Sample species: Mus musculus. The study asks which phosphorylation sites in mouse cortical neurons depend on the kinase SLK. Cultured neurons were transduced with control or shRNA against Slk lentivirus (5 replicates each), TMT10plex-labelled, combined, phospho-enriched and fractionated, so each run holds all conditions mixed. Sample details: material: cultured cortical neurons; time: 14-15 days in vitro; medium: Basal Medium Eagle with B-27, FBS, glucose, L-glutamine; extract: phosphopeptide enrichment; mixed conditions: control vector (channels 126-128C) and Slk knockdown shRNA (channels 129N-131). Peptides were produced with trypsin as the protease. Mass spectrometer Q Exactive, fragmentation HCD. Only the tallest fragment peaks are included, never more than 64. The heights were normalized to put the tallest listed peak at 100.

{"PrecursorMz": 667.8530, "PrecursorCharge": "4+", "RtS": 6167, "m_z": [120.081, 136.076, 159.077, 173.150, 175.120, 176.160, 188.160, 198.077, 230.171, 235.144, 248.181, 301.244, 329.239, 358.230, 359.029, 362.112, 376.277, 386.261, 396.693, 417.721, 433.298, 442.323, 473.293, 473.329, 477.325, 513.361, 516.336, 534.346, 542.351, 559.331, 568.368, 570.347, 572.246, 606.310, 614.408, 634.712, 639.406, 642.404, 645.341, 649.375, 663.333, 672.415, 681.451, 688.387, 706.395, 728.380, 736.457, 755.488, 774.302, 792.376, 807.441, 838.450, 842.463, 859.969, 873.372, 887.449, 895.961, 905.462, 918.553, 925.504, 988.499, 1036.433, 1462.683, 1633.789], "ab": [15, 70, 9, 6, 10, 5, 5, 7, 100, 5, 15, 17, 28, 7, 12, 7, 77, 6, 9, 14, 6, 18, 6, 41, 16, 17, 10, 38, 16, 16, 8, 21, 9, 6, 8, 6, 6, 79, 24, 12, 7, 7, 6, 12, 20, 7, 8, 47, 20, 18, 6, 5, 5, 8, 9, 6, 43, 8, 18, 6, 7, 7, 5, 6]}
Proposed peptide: [TMT6plex]-VLAELYVSDREGNDATGDGTK[TMT6plex], 0.99
Modified residues: a TMT 6/10/11-plex tag on the N-terminus and a TMT 6/10/11-plex tag on K21 | Elemental formula: C108[13C]8H188N28[15N]2O41 | Calculated mass: 2667.3757 Da | Bond coverage: 14 of 20 | From protein: Asparagine--tRNA ligase, cytoplasmic (Nars1, Q8BP47) | Species: Mus musculus | Measured neutral mass: 2667.383 Da
Identified fragments:
* 136.076 = immonium Y
* 159.077 = internal TG
* 230.171 = whole tag
* 301.244 = a1
* 329.239 = b1
* 376.277 = y1
* 442.323 = b2
* 477.325 = y2
* 513.361 = b3
* 516.336 = y3-H2O
* 534.346 = y3
* 614.408 = a4
* 642.404 = b4
* 649.375 = y4
* 706.395 = y5
* 755.488 = b5
* 807.441 = y6
* 838.450 = b13(2+)
* 887.449 = b14-NH3(2+)
* 895.961 = b14(2+)
* 918.553 = b6